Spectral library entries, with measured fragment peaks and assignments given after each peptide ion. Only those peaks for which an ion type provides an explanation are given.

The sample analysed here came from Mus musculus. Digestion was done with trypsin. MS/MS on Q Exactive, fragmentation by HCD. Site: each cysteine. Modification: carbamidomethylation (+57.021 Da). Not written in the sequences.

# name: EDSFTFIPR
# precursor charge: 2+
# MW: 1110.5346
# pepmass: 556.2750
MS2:
[86.097,100] (imm. L/I)
[120.081,29] (imm. F)
[175.119,12] (y1)
[102.055,11] (a1)
[633.372,10] (y5)
[84.045,10] (imm. E-H2O)
[272.171,8] (y2)
[532.325,5] (y4)
Confidence: high

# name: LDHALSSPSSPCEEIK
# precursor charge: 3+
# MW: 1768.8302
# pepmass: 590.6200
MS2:
[775.366,100] (y6)
[388.186,60] (y6 2+)
[706.353,44] (b7-H2O)
[724.363,38] (b7)
[550.301,37] (b5)
[437.214,35] (b4)
[215.139,33] (int(EI-CO))
[862.401,33] (y7)
[516.177,33] (int(PCEE))
[949.431,30] (y8)
[147.113,27] (y1)
[523.746,21] (y9 2+)
[129.102,21] (y1-H2O)
[260.197,21] (y2)
[366.176,19] (b3)
[157.097,17] (int(SP-CO))
[185.092,15] (int(SP))
[637.332,15] (b6)
[258.090,14] (int(PC))
[678.313,14] (y5)
[890.440,14] (b9-H2O)
[167.082,13] (int(SP-H2O))
[387.134,12] (int(PCE))
[130.087,12] (y1-NH3)
[243.134,11] (int(EI))
[402.208,10] (b8-H2O 2+)
Confidence: high

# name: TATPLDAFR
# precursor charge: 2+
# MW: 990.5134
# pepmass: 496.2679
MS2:
[86.097,100] (imm. L/I)
[70.066,26] (imm. P)
[173.092,23] (b2)
[120.081,21] (imm. F)
[145.097,16] (a2)
[359.697,15] (y6 2+)
[718.388,12] (y6)
[74.060,10] (a1)
[508.253,7] (y4)
[175.120,5] (y1)
[393.221,5] (y3)
[401.214,5] (y7-H2O 2+)
[819.427,5] (y7)
Confidence: high

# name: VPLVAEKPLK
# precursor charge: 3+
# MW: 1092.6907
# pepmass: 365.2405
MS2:
[86.097,100] (imm. L/I)
[129.102,33] (y1-H2O)
[84.081,24] (imm. K-NH3)
[147.113,23] (y1)
[332.215,19] (y9 3+)
[784.495,15] (y7)
[685.427,13] (y6)
[357.250,12] (y3)
[130.086,11] (y1-NH3)
[497.820,10] (y9 2+)
[102.055,7] (imm. E)
[84.045,7] (imm. E-H2O)
[197.129,5] (b2)
[310.214,4] (b3)
Confidence: high